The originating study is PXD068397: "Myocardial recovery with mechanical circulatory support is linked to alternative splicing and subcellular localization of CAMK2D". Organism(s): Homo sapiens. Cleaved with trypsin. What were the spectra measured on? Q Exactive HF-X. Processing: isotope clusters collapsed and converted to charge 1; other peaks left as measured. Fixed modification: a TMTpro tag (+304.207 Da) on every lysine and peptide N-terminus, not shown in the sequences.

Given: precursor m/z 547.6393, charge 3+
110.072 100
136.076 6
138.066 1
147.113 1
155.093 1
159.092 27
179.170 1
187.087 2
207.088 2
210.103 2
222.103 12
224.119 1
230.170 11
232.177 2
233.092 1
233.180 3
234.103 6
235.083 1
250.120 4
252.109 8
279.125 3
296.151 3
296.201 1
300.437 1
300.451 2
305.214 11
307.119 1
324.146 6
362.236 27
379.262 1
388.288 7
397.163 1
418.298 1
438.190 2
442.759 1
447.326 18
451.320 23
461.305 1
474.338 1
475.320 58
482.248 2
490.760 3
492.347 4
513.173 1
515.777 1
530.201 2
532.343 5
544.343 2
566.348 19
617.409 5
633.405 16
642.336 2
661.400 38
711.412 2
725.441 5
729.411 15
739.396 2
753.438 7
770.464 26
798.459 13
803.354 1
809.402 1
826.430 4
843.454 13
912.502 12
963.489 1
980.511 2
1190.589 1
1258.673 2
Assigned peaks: 451.32: y1, 566.35: y2, 729.41: y3, 843.45: y4, 980.51: y5, 490.76: y5^2, 362.24: b1, 475.32: b2, 661.40: b3, 798.46: b4, 912.50: b5, 1190.59: b7, 826.43: y4-NH3, 963.49: y5-NH3, 482.25: y5-NH3^2, 447.33: a2, 633.41: a3, 770.46: a4, 252.11: int(HN), 296.15: int(WH-CO), 324.15: int(WH), 438.19: int(WHN), 530.20: int(HNYD), 110.07: Imm-H, 136.08: Imm-Y, 159.09: Imm-W, 305.21: whole tag
Peptide call: GIWHNYDK
How sure: very strong, 99%
Theoretical neutral mass: 1639.8968 Da
Error: -0.4 ppm
Share of listed intensity explained: 80%
Species: Homo sapiens